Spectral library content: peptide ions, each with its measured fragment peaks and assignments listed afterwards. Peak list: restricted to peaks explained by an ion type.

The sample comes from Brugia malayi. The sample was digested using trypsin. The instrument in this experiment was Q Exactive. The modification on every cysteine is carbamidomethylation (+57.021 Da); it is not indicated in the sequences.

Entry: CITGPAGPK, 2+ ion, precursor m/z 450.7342
127.087 : 5 "internal GP-CO"
129.103 : 6 "y1-H2O"
133.043 : 22 "a1"
147.113 : 7 "y1"
155.082 : 14 "internal GP"
159.077 : 3 "internal TG"
226.119 : 8 "internal GPA"
226.155 : 5 "y2-H2O"
244.166 : 16 "y2"
246.127 : 100 "a2"
274.122 : 14 "b2"
301.187 : 19 "y3"
314.176 : 2 "y7++"
372.223 : 3 "y4"
375.171 : 4 "b3"
441.730 : 9 "precursor-H2O++"
469.278 : 14 "y5"
526.299 : 22 "y6"
609.340 : 2 "y7-H2O"
627.346 : 88 "y7"
740.430 : 6 "y8"
Match probability: 99%